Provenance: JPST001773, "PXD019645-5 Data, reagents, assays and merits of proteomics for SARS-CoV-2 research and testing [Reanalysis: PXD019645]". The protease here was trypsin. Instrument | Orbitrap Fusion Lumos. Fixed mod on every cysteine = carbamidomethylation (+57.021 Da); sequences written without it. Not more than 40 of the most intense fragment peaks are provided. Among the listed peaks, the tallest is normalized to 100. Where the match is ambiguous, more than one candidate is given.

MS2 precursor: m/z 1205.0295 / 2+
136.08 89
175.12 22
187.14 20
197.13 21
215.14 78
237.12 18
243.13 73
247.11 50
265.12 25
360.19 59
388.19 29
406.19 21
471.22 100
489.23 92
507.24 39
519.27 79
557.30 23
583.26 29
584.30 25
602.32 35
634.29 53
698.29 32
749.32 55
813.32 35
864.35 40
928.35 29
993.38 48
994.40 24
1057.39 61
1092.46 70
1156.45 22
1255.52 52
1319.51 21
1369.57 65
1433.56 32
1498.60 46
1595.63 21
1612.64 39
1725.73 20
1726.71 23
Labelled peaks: [(175.12, "y1 +R"), (583.26, "y4 +NM[Oxidation]F"), (698.29, "y5 +D"), (813.32, "y6 +D"), (928.35, "y7 +D"), (1057.39, "y8 +E"), (1156.45, "y9 +V"), (1319.51, "y10 +Y"), (1433.56, "y11 +N"), (243.13, "b2 +EL"), (406.19, "b3 +Y"), (507.24, "b4 +T"), (519.27, "y4-CH4SO"), (634.29, "y5-CH4SO"), (749.32, "y6-CH4SO"), (864.35, "y7-CH4SO"), (993.38, "y8-CH4SO"), (1092.46, "y9-CH4SO"), (1255.52, "y10-CH4SO"), (1369.57, "y11-CH4SO"), (1498.60, "y12-CH4SO"), (1612.64, "y13-CH4SO"), (1725.73, "y14-CH4SO"), (388.19, "b3-H2O"), (489.23, "b4-H2O"), (602.32, "b5-H2O"), (215.14, "a2"), (237.12, "YT-CO internal"), (247.11, "YT-H2O internal"), (265.12, "YT internal"), (471.22, "LNEN internal"), (136.08, "Y immonium")]
Potential peptides:
1. ELYTLLNENYVEDDDNM[Oxidation]FR: 99%
PTMs: oxidation on M17 | Theoretical neutral mass: 2408.0478 Da | Backbone bonds with an ion: 12 of 18 | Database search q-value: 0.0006 | Observed mass: 2408.044 Da | Order taken from the database: E1-L2, L5-E8, N16-F18